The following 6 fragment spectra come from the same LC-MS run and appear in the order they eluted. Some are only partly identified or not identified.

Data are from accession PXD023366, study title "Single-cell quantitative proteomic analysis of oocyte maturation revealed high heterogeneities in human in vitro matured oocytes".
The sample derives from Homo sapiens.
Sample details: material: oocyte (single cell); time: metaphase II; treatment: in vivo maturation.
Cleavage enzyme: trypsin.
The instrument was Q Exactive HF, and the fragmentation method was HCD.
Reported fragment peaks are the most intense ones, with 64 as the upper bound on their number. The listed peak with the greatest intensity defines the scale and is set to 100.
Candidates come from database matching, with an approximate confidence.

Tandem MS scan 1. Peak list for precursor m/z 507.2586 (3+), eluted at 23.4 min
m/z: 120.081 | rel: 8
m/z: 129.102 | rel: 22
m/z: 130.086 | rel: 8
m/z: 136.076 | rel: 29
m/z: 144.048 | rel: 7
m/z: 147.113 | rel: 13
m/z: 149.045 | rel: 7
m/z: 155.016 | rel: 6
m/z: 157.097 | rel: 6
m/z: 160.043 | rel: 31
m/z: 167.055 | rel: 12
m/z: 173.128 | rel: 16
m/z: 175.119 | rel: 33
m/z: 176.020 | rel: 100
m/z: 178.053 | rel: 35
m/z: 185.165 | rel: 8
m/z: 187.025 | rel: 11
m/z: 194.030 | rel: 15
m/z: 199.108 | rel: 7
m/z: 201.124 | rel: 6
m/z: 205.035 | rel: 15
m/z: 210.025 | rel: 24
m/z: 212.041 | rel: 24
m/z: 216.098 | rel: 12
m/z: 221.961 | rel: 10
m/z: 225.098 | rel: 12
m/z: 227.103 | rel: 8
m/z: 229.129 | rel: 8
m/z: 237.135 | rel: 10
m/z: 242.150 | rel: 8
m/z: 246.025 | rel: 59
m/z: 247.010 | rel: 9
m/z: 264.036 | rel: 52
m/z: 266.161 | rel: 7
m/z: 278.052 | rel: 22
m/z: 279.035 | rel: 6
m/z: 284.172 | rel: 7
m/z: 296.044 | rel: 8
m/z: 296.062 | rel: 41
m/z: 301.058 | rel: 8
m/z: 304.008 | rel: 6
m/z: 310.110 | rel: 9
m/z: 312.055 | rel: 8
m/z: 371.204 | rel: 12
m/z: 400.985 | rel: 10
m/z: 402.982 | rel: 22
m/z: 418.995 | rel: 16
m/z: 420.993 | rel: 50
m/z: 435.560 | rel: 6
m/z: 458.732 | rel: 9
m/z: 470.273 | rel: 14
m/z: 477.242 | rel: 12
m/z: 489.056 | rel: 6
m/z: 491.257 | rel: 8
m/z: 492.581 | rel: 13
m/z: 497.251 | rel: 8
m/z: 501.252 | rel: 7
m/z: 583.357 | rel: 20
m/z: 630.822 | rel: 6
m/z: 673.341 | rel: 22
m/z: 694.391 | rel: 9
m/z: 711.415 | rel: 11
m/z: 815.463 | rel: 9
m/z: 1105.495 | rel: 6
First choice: SSREFSDQVLHSK
Match confidence: medium
Interpreted peaks: 120.081 -> imm. F; 129.102 -> y(1)-H2O; 130.086 -> y(1)-NH3; 147.113 -> y(1); 371.204 -> y(3); 501.252 -> p-H2O 3+; 583.357 -> y(5); 673.341 -> y(11) 2+; 694.391 -> y(6)-NH3; 711.415 -> y(6)

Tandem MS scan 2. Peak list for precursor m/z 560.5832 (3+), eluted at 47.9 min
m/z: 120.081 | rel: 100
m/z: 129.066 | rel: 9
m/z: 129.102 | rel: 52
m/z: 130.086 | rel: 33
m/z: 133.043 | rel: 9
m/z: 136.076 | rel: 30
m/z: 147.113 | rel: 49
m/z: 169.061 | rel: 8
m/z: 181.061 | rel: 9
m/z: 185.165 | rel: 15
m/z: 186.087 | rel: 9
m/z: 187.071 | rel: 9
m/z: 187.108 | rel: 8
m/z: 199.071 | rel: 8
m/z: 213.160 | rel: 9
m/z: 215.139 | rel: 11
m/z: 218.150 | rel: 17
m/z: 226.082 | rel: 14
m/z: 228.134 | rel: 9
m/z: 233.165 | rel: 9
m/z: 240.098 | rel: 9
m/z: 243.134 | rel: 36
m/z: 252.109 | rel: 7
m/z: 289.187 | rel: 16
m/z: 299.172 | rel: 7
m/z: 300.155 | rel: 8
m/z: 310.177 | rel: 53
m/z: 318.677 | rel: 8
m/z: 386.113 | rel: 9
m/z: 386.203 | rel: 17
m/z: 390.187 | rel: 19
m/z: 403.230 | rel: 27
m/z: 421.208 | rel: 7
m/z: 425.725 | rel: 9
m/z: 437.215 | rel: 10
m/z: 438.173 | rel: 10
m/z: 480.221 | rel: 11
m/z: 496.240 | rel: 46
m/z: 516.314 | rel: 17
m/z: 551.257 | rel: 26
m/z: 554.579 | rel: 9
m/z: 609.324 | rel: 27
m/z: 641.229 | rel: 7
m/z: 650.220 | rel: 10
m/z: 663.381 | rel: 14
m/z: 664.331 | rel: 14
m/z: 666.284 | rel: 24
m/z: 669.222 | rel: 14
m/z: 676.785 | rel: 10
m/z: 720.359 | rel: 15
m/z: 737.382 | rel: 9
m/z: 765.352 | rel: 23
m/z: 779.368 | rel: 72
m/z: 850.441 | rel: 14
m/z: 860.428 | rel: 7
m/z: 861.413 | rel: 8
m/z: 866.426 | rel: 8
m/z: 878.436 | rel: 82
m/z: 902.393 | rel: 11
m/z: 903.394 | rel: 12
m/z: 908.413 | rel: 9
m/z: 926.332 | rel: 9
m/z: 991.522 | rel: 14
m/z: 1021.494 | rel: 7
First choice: no peptide assigned

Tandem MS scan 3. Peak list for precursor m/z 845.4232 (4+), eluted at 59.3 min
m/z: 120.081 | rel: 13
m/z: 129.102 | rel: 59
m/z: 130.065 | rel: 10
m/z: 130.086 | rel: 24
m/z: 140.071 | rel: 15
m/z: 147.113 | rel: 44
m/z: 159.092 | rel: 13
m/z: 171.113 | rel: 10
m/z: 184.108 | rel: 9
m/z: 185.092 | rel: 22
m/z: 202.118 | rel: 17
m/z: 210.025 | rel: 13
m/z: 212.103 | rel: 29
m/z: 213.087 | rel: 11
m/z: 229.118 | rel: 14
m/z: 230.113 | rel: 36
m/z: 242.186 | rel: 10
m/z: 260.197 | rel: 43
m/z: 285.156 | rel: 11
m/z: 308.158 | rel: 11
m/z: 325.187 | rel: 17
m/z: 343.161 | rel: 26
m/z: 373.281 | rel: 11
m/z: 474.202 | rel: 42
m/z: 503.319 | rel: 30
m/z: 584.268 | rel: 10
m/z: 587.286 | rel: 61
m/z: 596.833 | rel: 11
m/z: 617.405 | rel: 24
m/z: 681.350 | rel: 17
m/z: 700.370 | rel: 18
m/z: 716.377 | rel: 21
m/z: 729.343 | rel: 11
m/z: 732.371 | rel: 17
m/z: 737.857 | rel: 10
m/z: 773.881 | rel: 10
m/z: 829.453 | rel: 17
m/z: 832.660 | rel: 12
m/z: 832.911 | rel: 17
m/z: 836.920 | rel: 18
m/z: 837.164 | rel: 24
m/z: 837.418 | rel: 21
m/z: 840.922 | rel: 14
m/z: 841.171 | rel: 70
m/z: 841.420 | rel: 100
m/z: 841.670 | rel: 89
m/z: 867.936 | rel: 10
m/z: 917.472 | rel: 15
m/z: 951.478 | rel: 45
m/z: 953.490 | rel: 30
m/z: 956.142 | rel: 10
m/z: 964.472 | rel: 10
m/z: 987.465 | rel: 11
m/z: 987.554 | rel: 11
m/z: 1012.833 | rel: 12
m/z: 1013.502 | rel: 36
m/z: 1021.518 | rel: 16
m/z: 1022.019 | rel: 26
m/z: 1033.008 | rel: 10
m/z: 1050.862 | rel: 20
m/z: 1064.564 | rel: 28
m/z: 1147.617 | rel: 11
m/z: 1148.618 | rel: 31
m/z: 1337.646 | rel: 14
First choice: no reliable match

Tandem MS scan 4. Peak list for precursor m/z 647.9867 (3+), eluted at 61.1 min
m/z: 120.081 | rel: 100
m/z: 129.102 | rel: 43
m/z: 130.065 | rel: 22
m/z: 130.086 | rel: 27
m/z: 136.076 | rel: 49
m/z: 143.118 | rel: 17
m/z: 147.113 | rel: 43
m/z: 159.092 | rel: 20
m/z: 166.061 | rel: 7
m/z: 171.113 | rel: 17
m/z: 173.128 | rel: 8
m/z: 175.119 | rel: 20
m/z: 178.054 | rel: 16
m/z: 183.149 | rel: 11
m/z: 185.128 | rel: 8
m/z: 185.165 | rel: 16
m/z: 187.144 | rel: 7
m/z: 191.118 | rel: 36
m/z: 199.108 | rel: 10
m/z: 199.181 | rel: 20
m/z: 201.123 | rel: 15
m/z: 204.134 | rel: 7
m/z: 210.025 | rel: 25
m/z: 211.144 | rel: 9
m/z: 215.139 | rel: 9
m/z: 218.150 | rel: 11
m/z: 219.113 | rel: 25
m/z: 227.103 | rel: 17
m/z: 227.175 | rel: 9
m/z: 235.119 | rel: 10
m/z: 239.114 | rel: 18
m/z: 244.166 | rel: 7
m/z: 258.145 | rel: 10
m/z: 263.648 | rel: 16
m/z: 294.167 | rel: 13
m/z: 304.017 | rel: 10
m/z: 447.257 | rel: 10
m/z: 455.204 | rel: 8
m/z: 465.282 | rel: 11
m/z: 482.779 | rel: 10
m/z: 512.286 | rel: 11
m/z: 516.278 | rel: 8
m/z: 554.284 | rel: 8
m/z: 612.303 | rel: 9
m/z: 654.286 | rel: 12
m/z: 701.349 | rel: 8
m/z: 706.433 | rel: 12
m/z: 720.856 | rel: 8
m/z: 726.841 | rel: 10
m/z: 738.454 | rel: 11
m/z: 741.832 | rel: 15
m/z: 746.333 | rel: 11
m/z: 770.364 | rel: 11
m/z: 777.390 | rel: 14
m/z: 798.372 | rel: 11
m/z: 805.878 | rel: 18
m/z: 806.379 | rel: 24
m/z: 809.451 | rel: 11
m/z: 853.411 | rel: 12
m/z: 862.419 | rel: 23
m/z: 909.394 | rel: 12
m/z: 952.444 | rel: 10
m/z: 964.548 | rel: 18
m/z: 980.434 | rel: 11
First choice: AFLASPEYVNLPINGNGK and a calcium ion in place of two protons (+37.947 Da), position not fixed by the fragments
Match confidence: low
Interpreted peaks: 120.081 -> imm. F; 129.102 -> y(1)-H2O; 130.086 -> y(1)-NH3; 136.076 -> imm. Y; 147.113 -> y(1); 191.118 -> a(2); 204.134 -> y(2); 219.113 -> b(2); 726.841 -> y(13) 2+; 770.364 -> y(14) 2+; 805.878 -> y(15) 2+; 806.379 -> y(15) 2+ iso1; 853.411 -> y(16)-H2O 2+; 862.419 -> y(16) 2+

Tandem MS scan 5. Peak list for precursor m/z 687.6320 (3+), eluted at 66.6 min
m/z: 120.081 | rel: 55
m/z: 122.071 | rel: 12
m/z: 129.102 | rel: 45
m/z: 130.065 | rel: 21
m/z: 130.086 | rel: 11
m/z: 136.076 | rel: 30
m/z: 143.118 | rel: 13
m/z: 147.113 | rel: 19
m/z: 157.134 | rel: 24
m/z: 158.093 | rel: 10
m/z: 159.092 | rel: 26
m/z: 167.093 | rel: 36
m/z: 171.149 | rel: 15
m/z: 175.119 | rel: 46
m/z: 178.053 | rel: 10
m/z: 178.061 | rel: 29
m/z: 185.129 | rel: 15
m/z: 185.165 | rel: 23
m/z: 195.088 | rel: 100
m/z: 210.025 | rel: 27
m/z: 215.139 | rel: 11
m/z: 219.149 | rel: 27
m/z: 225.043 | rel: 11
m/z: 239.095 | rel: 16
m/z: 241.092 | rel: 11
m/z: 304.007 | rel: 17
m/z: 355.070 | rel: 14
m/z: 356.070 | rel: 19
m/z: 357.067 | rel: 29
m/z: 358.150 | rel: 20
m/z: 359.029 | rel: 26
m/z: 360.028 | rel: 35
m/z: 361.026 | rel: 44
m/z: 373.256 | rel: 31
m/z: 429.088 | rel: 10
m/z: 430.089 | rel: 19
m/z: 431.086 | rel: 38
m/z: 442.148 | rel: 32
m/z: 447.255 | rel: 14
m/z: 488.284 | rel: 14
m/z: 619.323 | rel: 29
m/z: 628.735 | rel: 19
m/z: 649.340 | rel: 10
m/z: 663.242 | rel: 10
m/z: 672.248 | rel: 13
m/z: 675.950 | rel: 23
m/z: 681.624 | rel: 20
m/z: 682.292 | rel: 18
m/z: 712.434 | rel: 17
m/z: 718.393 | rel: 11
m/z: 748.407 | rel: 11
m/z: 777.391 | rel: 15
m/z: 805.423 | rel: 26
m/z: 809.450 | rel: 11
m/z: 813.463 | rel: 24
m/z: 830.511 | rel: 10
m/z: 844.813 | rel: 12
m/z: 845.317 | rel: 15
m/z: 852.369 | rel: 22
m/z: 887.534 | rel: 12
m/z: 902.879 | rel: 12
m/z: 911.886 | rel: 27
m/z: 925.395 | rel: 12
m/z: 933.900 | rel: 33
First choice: GHYTEGAELMESVMDVVR, carrying a calcium ion in place of two protons (+37.947 Da) at an undetermined site
Match confidence: fairly high
Protein match: Tubulin beta-8 chain (TUBB8, Q3ZCM7)
Interpreted peaks: 136.076 -> imm. Y; 158.093 -> y(1)-NH3; 167.093 -> a(2); 175.119 -> y(1); 195.088 -> b(2); 358.150 -> b(3); 373.256 -> y(3); 442.148 -> b(8) 2+; 488.284 -> y(4); 619.323 -> y(5); 628.735 -> b(11) 2+; 663.242 -> b(12)-H2O 2+; 672.248 -> b(12) 2+; 681.624 -> p-H2O 3+; 718.393 -> y(6); 805.423 -> y(7); 844.813 -> b(15) 2+; 845.317 -> b(15) 2+ iso1; 852.369 -> y(15) 2+; 925.395 -> y(16)-NH3 2+; 933.900 -> y(16) 2+

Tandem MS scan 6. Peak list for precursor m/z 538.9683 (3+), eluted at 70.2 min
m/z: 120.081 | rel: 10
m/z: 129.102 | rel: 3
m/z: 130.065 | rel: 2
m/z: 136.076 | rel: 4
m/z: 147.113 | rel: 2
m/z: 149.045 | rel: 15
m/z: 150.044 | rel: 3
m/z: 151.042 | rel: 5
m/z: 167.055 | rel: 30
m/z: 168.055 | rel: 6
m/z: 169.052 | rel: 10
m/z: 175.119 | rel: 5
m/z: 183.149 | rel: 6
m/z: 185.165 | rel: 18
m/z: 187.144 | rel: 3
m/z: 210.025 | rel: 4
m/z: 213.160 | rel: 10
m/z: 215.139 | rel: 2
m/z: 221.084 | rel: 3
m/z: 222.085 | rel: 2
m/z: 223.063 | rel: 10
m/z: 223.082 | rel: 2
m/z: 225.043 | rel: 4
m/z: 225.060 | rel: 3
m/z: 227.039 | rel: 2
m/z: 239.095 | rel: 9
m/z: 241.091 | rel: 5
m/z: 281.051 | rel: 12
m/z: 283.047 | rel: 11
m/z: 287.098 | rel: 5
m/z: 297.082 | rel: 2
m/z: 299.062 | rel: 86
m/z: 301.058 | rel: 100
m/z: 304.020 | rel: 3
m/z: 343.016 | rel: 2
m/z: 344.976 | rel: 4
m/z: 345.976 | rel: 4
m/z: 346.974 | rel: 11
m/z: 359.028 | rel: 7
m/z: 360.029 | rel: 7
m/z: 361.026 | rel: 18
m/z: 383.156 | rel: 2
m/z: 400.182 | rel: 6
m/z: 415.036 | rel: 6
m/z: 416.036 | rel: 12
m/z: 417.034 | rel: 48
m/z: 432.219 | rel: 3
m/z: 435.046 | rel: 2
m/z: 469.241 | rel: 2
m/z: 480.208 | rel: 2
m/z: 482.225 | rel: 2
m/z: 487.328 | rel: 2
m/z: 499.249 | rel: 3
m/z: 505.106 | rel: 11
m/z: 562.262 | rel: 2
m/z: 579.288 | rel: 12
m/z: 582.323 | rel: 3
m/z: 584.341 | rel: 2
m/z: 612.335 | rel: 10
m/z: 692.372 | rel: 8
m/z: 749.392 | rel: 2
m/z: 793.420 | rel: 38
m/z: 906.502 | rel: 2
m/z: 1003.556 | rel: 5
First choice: LVIN[Deamidated]GNPITIFQER
Match confidence: fairly high
Alternatives: LVINGN[Deamidated]PITIFQER, very low
Calculated mass: 1613.8777 Da
Intensity explained: 20%
Protein match: Glyceraldehyde-3-phosphate dehydrogenase (GAPDH, P04406)
Interpreted peaks, taking the likeliest candidate: 120.081 -> imm. F; 175.119 -> y(1); 185.165 -> a(2); 213.160 -> b(2); 432.219 -> y(3); 562.262 -> y(4)-NH3; 579.288 -> y(4); 584.341 -> a(6); 612.335 -> b(6); 692.372 -> y(5); 793.420 -> y(6); 906.502 -> y(7); 1003.556 -> y(8)